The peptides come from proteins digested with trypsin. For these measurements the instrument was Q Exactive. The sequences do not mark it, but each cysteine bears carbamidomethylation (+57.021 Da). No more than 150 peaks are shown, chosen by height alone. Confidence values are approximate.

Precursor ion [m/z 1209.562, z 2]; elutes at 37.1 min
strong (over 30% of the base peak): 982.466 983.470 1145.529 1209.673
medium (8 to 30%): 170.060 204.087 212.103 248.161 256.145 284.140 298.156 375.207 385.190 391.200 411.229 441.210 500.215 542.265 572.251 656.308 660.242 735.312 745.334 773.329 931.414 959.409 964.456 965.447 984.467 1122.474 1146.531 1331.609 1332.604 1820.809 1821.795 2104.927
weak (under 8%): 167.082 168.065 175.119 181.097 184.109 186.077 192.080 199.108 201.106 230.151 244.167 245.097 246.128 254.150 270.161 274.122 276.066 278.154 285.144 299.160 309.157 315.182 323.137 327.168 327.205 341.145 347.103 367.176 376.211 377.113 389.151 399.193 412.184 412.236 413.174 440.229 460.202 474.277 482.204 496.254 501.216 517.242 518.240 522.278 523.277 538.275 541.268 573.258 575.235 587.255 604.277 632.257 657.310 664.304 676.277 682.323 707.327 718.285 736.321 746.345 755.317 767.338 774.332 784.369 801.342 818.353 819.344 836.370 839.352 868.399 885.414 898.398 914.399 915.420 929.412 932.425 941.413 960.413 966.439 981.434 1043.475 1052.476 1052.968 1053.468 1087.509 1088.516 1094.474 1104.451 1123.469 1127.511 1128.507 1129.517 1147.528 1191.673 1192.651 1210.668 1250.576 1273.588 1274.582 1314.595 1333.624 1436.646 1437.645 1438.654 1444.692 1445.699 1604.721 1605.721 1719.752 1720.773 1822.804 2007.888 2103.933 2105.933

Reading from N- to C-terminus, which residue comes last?
Lysine, K.

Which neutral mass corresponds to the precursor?
The expression (m/z − 1.00728) × 2 evaluates to 2417.109 Da.

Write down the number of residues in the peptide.
Its length is 18 residues.

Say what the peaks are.
- 181.097: internal PT-18
- 199.108: internal PT
- 230.151: y2-18
- 246.128: internal CL-28
- 248.161: y2
- 256.145: internal PW-28
- 274.122: internal CL
- 276.066: internal DC
- 284.140: internal PW
- 285.144: internal PW+i
- 298.156: b2-17
- 299.160: b2-17+i
- 309.157: internal PTQ-18
- 315.182: b2
- 327.168: internal PTQ
- 367.176: internal PWT-18
- 377.113: internal TDC
- 385.190: internal PWT
- 389.151: internal DCL
- 412.236: internal KPW
- 441.210: internal PTQN
- 460.202: internal CLW
- 500.215: internal PWTD
- 501.216: internal PWTD+i
- 542.265: y4
- 572.251: internal PTQNM
- 573.258: internal PTQNM+i
- 656.308: y5
- 657.310: y5+i
- 660.242: internal PWTDC
- 735.312: internal PTQNMY
- 736.321: internal PTQNMY+i
- 767.338: y6-17
- 773.329: internal PWTDCL
- 774.332: internal PWTDCL+i
- 784.369: y6
- 885.414: y7
- 964.456: y8-18
- 965.447: y8-17
- 982.466: y8
- 983.470: y8+i
- 984.467: y8+2i
- 1052.476: y16(2+)
- 1087.509: b8
- 1088.516: b8+i
- 1127.511: y9-18
- 1128.507: y9-17
- 1129.517: y9-17+i
- 1145.529: y9
- 1146.531: y9+i
- 1147.528: y9+2i
- 1273.588: b9
- 1274.582: b9+i
- 1314.595: y10-17
- 1331.609: y10
- 1332.604: y10+i
- 1436.646: b10
- 1437.645: b10+i
- 1438.654: b10+2i
- 1444.692: y11
- 1445.699: y11+i
- 1604.721: y12
- 1605.721: y12+i
- 1719.752: y13
- 1820.809: y14
- 2007.888: b15
- 2103.933: y16
- 2104.927: y16+i
- 2105.933: y16+2i

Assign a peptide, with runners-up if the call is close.
* WKPWTDCLWYPTQNMYTK, 99%

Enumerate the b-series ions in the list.
b2, b8, b9, b10 and b15.

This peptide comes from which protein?
Uncharacterized protein (M513_10152, A0A085LVK4), residues 33 to 50; number of other genes with the same peptide: 1.

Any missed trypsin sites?
None.

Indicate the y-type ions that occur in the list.
y2, y4, y5, y6, y7, y8, y9, y10, y11, y12, y13, y14 and y16.